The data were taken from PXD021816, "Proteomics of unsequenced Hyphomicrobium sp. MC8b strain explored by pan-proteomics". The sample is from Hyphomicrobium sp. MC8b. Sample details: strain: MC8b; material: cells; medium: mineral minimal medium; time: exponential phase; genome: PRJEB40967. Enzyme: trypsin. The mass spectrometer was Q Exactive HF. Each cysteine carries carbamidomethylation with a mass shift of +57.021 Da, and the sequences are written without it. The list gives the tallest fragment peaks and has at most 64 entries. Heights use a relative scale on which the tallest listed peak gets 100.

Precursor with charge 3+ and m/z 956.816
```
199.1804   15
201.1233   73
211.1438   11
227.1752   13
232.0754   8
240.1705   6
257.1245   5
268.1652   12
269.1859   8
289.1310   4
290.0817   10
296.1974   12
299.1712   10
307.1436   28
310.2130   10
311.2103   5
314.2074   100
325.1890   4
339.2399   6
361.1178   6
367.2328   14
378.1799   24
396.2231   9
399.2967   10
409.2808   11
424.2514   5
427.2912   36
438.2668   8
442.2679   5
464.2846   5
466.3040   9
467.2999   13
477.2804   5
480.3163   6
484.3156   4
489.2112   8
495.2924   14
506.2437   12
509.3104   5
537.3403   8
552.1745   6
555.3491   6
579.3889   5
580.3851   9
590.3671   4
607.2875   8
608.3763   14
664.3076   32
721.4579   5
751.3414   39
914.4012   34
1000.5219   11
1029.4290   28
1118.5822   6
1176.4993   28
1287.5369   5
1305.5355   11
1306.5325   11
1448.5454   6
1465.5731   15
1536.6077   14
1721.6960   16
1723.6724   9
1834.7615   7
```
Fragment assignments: {"y2 +CK": 307.1436, "y3 +A": 378.1799, "y4 +Q": 506.2437, "y5 +T": 607.2875, "y6 +G": 664.3076, "y7 +S": 751.3414, "y8 +Y": 914.4012, "y9 +D": 1029.4290, "y10 +F": 1176.4993, "y11 +E": 1305.5355, "y12 +C": 1465.5731, "y13 +A": 1536.6077, "y15 +GQ": 1721.6960, "y16 +I": 1834.7615, "b2 +SI": 201.1233, "b3 +L": 314.2074, "b4 +I": 427.2912, "y2-H2O": 289.1310, "y4-NH3": 489.2112, "y11-H2O": 1287.5369, "y12-NH3": 1448.5454, "b3-H2O": 296.1974, "b4-H2O": 409.2808, "b6-H2O": 579.3889, "a4": 399.2967, "IL-CO internal": 199.1804, "PI internal": 211.1438, "IL internal": 227.1752, "AC internal": 232.0754, "GQA internal": 257.1245, "GPI internal": 268.1652, "CE internal": 290.0817, "IGQ internal": 299.1712, "PIV internal": 310.2130, "ACE internal": 361.1178, "GPIV internal": 367.2328, "PIVIG internal": 480.3163, "CEFD internal": 552.1745, "PIVIGQ internal": 608.3763, "y11 isotope": 1306.5325}
Rank 1: SILIIGAGPIVIGQACEFDYSGTQACK
Confidence: near certain
Calculated mass: 2867.4198 Da
Share of listed intensity explained: 81%
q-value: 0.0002
Observed mass: 2867.426 Da
Residues whose order the peaks leave open: S1-I2, I5-V11, G13-Q14, C26-K27